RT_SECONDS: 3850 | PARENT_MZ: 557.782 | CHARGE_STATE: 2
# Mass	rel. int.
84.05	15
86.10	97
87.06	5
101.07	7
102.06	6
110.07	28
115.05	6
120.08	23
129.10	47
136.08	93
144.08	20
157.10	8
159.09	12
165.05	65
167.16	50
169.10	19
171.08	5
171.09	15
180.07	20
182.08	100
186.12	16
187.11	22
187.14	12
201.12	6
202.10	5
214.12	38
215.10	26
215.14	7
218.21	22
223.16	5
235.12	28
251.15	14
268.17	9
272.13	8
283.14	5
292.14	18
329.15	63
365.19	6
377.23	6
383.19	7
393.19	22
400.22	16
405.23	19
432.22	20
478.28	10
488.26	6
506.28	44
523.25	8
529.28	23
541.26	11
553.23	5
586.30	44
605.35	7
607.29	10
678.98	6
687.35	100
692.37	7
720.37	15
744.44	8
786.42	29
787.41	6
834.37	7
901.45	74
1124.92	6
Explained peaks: 182.08: y1, 432.22: y3, 529.28: y4, 586.30: y5, 687.35: y6, 786.42: y7, 901.45: y8, 115.05: b2, 214.12: b3, 329.15: b4, 87.06: a2, 186.12: a3, 129.10: internal GV-CO, 157.10: internal GV, 187.11: internal VD-CO, 201.12: internal VT, 215.10: internal VD, 223.16: internal HL-CO, 235.12: internal PH, 251.15: internal HL, 272.13: internal GVD, 292.14: internal GPH, 393.19: internal TGPH, 405.23: internal GPHL, 86.10: immonium L/I, 110.07: immonium H, 136.08: immonium Y
First choice: GGVDVTGPHLY [99%]
Mods: none; Formula: C50H75N13O16; Monoisotopic mass: 1113.5455 Da; Share of listed intensity explained: 65%; Backbone bonds with an ion: 8 of 10; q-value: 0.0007; Neutral mass: 1113.549 Da; Order not shown by the fragments: H9-L10

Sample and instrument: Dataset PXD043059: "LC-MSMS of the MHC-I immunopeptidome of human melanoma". Biological source: Homo sapiens. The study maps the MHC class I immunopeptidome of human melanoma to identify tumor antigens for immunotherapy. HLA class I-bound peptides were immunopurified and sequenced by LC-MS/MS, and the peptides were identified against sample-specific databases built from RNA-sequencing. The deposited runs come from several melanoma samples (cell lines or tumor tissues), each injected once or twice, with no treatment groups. Sample conditions: extract: MHC class I immunoprecipitated peptides. Data were acquired on peptides that had not been treated with a protease. Spectrometer: orbitrap.